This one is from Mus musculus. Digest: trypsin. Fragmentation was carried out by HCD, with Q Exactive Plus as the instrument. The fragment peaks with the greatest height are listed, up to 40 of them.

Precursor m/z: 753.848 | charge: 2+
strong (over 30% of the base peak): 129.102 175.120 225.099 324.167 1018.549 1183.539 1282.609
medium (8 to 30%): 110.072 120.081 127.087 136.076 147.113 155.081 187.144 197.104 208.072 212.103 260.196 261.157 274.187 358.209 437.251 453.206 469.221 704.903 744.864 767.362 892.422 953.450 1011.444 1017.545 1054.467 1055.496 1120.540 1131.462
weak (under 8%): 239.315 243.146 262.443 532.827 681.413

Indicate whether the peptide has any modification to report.
Nope.

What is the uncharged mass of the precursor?
1505.681 Da, the result of (m/z minus 1.00728) times 2.

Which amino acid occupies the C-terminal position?
R = arginine.

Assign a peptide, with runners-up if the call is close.
* SHVETWAQETYR - fairly high, 90%

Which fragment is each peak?
110.072 imm H; 136.076 imm Y; 175.120 y1; 197.104 a2; 225.099 b2; 324.167 b3; 453.206 b4; 767.362 y6; 953.450 y7; 1183.539 y9; 1282.609 y10

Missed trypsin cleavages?
It has none.